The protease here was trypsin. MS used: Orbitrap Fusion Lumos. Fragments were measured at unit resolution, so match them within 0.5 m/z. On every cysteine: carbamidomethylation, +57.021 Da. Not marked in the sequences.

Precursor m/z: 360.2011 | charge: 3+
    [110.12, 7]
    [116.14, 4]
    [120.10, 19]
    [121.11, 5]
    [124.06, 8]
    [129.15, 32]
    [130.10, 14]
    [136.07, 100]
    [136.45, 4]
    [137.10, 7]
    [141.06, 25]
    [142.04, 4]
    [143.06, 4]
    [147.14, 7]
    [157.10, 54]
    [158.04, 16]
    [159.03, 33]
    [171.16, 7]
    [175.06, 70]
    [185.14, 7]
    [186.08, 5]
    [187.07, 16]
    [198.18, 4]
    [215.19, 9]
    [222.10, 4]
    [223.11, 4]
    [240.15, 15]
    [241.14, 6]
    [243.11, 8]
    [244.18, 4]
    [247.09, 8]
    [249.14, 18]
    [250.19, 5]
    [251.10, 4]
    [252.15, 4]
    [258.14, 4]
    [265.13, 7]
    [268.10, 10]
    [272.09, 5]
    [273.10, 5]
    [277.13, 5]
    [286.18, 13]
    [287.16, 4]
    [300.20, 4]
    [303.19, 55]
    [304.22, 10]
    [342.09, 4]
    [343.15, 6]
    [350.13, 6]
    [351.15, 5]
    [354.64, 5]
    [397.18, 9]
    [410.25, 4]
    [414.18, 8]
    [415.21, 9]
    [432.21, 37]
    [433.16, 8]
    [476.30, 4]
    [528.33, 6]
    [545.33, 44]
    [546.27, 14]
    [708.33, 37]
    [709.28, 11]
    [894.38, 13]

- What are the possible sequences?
  ALGEYLEKR 0.99

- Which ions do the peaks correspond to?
  136.07 [imm(Y)] | 157.10 [a2 or y1-H2O] | 175.06 [y1] | 185.14 [b2] | 268.10 [b5²⁺] | 273.10 [y4²⁺] | 286.18 [y2-NH3] | 303.19 [y2] | 354.64 [y5²⁺] | 414.18 [y3-H2O] | 415.21 [y3-NH3] | 432.21 [y3] | 433.16 [y3 iso1] | 545.33 [y4] | 546.27 [y4 iso1] | 708.33 [y5] | 709.28 [y5 iso1] | 894.38 [y7]

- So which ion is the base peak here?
  The peak at m/z 136.07 belongs to imm(Y), i.e. the immonium ion of tyrosine.

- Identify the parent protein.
  Probable GTP-binding protein EngB (engB, Q8X8H0), residues 98 to 106.